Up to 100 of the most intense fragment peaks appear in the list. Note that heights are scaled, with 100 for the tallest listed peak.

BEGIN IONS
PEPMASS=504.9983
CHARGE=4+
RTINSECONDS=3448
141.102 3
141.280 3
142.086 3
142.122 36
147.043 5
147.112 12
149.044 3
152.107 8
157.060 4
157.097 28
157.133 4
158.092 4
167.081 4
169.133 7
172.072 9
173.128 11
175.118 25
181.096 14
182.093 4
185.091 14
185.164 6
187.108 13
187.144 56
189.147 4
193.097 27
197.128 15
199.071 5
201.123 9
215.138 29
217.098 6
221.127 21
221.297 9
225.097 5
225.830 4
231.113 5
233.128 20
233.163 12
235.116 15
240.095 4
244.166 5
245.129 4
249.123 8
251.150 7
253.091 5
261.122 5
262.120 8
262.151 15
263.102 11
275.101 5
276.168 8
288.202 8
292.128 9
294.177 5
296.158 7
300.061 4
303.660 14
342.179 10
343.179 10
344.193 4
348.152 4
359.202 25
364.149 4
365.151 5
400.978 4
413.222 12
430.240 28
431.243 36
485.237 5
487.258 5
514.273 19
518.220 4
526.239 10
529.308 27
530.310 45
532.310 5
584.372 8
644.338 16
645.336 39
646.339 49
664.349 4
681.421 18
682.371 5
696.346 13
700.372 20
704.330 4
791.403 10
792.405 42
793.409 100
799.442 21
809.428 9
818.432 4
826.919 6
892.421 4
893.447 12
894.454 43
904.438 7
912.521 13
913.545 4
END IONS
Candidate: SPYQEFTDHLVK(+58.01)THTR (75%)
Measured neutral mass: 2015.964 Da
Identified fragments: {"a(2)": 157.097, "y(1)-NH3": 158.092, "b(2)-H2O": 167.081, "y(1)": 175.118, "b(2)": 185.091, "y(4)-NH3 2+": 249.123, "y(2)": 276.168, "y(5)-NH3 2+": 342.179, "b(3)": 348.152, "y(3)": 413.222, "y(4)": 514.273, "y(5)-H2O": 682.371, "y(5)": 700.372, "y(6)": 799.442, "y(7)": 912.521}

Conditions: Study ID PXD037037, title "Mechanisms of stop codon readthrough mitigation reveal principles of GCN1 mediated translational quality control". Species listed for the study: Caenorhabditis elegans and Homo sapiens. The digesting enzyme was trypsin. Spectra from Q Exactive HF, fragmentation method HCD.